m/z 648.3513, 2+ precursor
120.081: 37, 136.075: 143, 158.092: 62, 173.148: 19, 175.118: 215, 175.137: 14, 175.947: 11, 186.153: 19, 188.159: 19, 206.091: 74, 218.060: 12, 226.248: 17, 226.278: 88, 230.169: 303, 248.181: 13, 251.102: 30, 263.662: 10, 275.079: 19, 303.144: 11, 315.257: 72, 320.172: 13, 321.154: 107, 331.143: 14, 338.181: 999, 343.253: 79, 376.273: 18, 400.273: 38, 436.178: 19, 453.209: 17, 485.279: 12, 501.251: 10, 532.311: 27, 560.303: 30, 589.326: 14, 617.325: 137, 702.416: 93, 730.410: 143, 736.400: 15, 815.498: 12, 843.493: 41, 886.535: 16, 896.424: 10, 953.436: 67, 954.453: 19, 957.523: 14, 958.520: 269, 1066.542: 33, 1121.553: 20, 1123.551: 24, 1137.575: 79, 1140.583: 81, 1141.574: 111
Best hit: (tmt)-LGC(cam)GLLDYR (0.99)
Chemical formula: C54[13C]4H95N14[15N]O16S; Calculated mass: 1294.6906 Da; Bonds covered: 8 of 8; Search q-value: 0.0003; Source protein: Presequence protease, mitochondrial (PITRM1, Q5JRX3); Residues: 625-633; Measured neutral mass: 1294.688 Da; Order not shown by the fragments: none
Marked peaks: 175.118 y(1), 338.181 y(2), 453.209 y(3), 736.400 y(6), 896.424 y(7), 343.253 b(1), 400.273 b(2), 560.303 b(3), 617.325 b(4), 730.410 b(5), 843.493 b(6), 958.520 b(7), 158.092 y(1)-NH3, 320.172 y(2)-H2O, 321.154 y(2)-NH3, 436.178 y(3)-NH3, 315.257 a(1), 532.311 a(3), 702.416 a(5), 815.498 a(6), 218.060 int(GC(cam)), 275.079 int(GC(cam)G), 331.143 int(C(cam)GL), 136.075 Imm-Y, 230.169 intact tag

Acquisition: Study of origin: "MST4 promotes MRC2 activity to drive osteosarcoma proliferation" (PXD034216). The sample is from Homo sapiens. Sample details: strain: SaOS-2; material: osteosarcoma cells; tmt mix: MST4 overexpression and empty vector control, three replicates each. Digestion protease: trypsin. Instrument and fragmentation method: Orbitrap Fusion, HCD.